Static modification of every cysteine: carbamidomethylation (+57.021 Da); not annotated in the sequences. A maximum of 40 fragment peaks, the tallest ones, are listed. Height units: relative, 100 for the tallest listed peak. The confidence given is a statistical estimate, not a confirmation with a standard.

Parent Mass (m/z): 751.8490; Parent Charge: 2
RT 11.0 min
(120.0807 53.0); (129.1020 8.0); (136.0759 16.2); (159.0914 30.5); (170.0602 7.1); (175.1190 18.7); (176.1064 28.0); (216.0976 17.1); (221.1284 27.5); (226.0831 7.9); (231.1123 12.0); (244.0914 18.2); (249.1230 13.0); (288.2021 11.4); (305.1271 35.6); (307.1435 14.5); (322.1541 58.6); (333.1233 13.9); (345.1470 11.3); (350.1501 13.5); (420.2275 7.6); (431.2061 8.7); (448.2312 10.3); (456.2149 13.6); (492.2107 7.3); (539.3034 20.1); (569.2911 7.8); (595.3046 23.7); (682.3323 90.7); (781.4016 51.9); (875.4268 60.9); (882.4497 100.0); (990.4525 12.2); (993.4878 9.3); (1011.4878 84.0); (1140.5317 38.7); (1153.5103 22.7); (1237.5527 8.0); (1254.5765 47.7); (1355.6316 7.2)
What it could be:
* FTNEETVSFCLR, near certain, 99%
Chemical formula: C65H99N17O22S
Intensity explained: 64%
Backbone bonds with an ion: 11 of 11
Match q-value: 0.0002
What each peak is: 175.1190 y1 | 288.2021 y2 | 448.2312 y3 | 595.3046 y4 | 682.3323 y5 | 781.4016 y6 | 882.4497 y7 | 1011.4878 y8 | 1140.5317 y9 | 1254.5765 y10 | 1355.6316 y11 | 249.1230 b2 | 492.2107 b4 | 431.2061 y3-NH3 | 993.4878 y8-H2O | 1237.5527 y10-NH3 | 231.1123 b2-H2O | 221.1284 a2 | 216.0976 int TN | 226.0831 int NE-H2O | 244.0914 int NE | 120.0807 Imm-F

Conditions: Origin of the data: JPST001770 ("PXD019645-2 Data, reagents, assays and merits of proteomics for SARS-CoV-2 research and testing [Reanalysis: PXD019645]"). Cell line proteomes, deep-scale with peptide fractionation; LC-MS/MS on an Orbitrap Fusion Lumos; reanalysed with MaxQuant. The digest was prepared with trypsin. The data come from Orbitrap Fusion Lumos.